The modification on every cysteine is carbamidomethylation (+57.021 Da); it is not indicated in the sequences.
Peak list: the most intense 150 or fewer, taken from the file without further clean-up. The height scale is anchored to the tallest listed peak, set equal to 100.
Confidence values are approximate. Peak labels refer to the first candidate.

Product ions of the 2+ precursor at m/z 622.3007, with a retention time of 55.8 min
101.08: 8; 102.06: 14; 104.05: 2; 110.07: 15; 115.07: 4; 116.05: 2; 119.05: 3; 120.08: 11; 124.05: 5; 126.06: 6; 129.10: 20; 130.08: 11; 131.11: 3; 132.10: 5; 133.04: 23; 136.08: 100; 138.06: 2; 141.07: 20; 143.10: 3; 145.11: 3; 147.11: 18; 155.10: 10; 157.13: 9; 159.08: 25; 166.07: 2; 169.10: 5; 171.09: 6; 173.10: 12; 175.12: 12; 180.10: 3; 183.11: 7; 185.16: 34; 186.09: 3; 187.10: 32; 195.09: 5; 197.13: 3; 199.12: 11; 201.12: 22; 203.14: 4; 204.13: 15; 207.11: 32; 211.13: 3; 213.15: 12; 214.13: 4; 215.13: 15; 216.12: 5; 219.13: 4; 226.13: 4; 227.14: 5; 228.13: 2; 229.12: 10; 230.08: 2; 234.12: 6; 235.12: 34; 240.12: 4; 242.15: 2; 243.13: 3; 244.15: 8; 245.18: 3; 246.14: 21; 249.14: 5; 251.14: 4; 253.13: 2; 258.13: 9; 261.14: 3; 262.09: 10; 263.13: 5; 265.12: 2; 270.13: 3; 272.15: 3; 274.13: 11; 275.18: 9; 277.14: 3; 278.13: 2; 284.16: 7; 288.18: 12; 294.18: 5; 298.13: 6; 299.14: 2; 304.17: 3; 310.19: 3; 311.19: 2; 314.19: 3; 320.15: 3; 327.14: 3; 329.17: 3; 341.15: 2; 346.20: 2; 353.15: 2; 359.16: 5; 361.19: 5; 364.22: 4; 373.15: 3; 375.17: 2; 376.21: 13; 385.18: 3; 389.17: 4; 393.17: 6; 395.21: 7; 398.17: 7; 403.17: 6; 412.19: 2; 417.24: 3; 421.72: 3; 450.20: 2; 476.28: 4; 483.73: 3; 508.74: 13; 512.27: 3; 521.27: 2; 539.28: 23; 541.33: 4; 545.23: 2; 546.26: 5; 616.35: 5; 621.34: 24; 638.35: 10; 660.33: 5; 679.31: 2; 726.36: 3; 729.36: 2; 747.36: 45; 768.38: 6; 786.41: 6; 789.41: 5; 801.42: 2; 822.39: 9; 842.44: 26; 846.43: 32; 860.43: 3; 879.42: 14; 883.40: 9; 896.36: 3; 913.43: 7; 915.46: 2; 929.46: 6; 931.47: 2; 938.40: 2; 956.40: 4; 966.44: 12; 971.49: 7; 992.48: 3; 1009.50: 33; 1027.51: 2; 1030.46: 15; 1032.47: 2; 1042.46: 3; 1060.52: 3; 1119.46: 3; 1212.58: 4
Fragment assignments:
175.12: y1+
660.33: y5+
747.36: y6+
846.43: y7+
1009.50: y8+
398.17: b3+
956.40: b8+
729.36: y6-H2O+
992.48: y8-NH3+
938.40: b8-H2O+
207.11: a2+
102.06: Imm-E
136.08: Imm-Y
Possible peptides:
* AYYVSNEELR	99%
Mods: none
Matched intensity: 23%
Backbone bonds with an ion: 6 of 9
From protein: Elongation factor 1-gamma (EEF1G, P26641)
Location: 76-85
Stretches of unproven order: A1-Y2, N6-E8

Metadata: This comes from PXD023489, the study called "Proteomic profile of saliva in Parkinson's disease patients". The sample comes from Homo sapiens. Recorded for this sample: material: saliva. Enzyme: trypsin. Spectra from Q Exactive.